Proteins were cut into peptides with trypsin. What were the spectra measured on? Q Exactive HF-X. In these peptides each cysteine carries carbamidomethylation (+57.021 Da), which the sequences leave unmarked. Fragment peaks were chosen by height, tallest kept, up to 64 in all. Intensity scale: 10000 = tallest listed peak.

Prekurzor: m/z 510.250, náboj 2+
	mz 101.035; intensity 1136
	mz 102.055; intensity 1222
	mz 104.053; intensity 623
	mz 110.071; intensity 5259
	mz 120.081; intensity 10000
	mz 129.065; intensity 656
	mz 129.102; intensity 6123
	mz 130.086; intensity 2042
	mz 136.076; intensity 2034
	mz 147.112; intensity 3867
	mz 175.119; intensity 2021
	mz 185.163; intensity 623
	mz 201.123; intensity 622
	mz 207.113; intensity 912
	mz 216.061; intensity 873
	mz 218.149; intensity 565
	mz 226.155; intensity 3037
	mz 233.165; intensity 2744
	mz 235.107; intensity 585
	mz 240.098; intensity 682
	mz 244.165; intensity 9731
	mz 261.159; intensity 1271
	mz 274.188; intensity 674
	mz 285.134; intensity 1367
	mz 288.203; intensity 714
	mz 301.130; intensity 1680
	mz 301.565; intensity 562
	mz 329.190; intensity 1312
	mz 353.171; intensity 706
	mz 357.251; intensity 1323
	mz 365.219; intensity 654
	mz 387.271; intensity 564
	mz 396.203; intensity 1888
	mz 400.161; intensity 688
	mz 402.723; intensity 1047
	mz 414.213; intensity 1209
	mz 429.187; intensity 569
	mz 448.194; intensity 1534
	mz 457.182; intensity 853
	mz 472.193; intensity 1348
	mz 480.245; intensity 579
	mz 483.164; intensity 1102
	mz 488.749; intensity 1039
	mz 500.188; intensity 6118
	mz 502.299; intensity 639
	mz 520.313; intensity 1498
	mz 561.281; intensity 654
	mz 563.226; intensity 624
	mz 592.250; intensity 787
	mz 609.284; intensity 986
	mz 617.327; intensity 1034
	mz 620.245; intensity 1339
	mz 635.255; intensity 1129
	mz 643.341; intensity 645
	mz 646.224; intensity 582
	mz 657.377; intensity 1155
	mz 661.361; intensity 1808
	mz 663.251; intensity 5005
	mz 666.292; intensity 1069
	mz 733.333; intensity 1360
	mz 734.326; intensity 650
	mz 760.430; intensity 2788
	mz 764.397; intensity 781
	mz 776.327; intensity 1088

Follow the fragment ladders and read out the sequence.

The 2+ precursor ion, m/z 510.250, has neutral mass 1018.485 Da.

y series | from C-terminus | start H2O + H+ (19.018):
y1 147.112: +128.094 = K
y2 244.165: +97.053 = P
y3 357.251: +113.086 = L/I
y4 520.313: +163.062 = Y
y5 657.377: +137.064 = H
Whole peptide (MH+) minus the last y ion: 362.12 = a gap that this step does not resolve

b series, read from the N-terminus, starting from a proton (1.007):
b1 101.035: +100.028 = G with the terminal +43.01
b2 216.061: +115.026 = D
b4 500.188: +284.127 = a gap (could be F + H, in either order)
b5 663.251: +163.063 = Y
Gap between the last b ion and the whole peptide (MH+, less water): 338.23 = a gap that this step does not resolve

From b 216.061, y 657.377 and the neutral mass: 147.06 = F

The matched peptide reads [Carbamyl]-GDFHYLPK and has a calculated mass of 1018.487 Da. Note that the steps do not separate L from I.

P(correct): 85%
Fragment matches: b1 101.035, immonium H 110.071, immonium F 120.081, y1-H2O 129.102, y1-NH3 130.086, immonium Y 136.076, y1 147.112, b2 216.061, y2-H2O 226.155, y2 244.165, int. FH 285.134, int. HY 301.130, y5^2 329.190, y3 357.251, int. DFH 400.161, y6^2 402.723, int. HYL 414.213, int. FHY 448.194, a4 472.193, b4 500.188, y4-H2O 502.299, y4 520.313, int. FHYL 561.281, int. DFHY 563.226, a5 635.255, y5 657.377, b5 663.251